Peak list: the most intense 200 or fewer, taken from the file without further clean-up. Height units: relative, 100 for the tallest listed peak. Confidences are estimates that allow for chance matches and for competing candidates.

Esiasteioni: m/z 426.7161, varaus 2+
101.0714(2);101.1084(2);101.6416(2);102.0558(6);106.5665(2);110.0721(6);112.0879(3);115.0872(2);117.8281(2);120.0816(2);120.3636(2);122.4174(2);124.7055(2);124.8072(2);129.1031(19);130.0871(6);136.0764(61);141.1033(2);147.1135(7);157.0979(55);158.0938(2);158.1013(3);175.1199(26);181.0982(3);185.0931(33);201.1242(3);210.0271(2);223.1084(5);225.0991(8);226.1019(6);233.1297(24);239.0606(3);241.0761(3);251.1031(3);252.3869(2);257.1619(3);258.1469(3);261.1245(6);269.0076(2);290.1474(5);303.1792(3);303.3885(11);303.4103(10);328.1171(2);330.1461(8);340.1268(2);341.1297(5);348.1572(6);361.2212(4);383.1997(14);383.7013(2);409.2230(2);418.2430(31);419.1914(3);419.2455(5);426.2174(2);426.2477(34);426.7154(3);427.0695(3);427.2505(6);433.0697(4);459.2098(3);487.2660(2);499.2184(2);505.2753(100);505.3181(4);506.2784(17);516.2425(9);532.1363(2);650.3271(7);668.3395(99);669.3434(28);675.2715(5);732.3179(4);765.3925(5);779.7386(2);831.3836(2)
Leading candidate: SPYSGSVR, probability 99%
Modified residues: none
Chemical formula: C36H57N11O13
Calculated monoisotopic mass: 851.4137 Da
Mass error: +4.6 ppm
Intensity explained: 71%
Protein: Ubiquinol-cytochrome c reductase complex assembly factor 5 (sloth1, Q9W3T5)
Residues: 2-9
Taxon: Drosophila melanogaster
Observed mass: 851.418 Da
Residues the ladder does not order: S6-V7
Marked peaks: 505.2753 y5; 668.3395 y6; 136.0764 immonium Y; 157.0979 a2; 185.0931 b2; 418.2430 y4; 669.3434 y6 M+1; 175.1199 y1; 233.1297 internal PY-28; 506.2784 y5 M+1; 383.1997 y7^2; 330.1461 b3-18; 650.3271 y6-18; 261.1245 internal PY; 348.1572 b3; 419.2455 y4 M+1; 765.3925 y7; 223.1084 internal YS-28; 361.2212 y3; 251.1031 internal YS; 426.7154 precursor^2; 257.1619 y2-17; 112.0879 immonium R-17; 158.1013 a2 M+1; 158.0938 y1-17; 383.7013 y7^2 M+1; 487.2660 y5-18

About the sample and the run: The sample material stems from Drosophila melanogaster. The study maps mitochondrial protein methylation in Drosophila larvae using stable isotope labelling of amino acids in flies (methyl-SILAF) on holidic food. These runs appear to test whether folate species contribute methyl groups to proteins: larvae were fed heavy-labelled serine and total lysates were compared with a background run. Digested with trypsin. Fragmented by HCD.